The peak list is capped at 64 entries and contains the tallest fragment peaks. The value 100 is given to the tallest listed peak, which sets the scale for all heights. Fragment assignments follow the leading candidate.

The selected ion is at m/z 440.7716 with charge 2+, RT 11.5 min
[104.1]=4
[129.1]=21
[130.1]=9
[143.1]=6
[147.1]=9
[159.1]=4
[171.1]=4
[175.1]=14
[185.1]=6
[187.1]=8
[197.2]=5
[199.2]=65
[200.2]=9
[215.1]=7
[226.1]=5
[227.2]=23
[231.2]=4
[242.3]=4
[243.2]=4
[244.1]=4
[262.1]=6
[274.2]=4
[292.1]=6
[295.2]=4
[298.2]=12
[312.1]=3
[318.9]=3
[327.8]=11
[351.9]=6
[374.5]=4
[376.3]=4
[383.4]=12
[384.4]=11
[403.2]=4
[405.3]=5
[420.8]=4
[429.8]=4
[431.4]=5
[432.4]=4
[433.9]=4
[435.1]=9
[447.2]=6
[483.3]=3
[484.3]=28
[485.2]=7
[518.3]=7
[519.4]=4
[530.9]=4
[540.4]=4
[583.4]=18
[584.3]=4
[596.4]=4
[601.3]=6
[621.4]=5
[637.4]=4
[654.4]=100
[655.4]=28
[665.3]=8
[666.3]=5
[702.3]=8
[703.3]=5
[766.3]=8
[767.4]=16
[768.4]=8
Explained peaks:
- y1, 175.1
- y3, 383.4
- y4, 484.3
- y5, 583.4
- y6, 654.4
- y6 2+, 327.8
- y7, 767.4
- b2, 227.2
- b3, 298.2
- y2-NH3, 295.2
- a2, 199.2
- y4 iso1, 485.2
- y5 iso1, 584.3
- y6 iso1, 655.4
- y7 iso1, 768.4
Putative IDs: {"IIAVTAHR": "99%"}
Mods: none | Chemical formula: C39H69N13O10 | Calculated mass: 879.5290 Da | Mass error: -0.4 ppm | Organism: Ruminiclostridium cellulolyticum | Order not shown by the fragments: A6-H7

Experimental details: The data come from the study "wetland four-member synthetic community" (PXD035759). Experimental condition: organism: Ruminiclostridium cellulolyticum + Desulfovibrio vulgaris + Methanospirillum hungatei + Methanosaeta concilii; strain: H10 + Hildenborough + JF-1 + GP6; material: cells (quad-culture cell pellet); medium: modified VM medium with 10 g/L cellulose. Proteolysis was carried out with trypsin. Spectra were recorded on LTQ Orbitrap Elite using HCD fragmentation. Expect fragment mass errors of up to 0.5 m/z.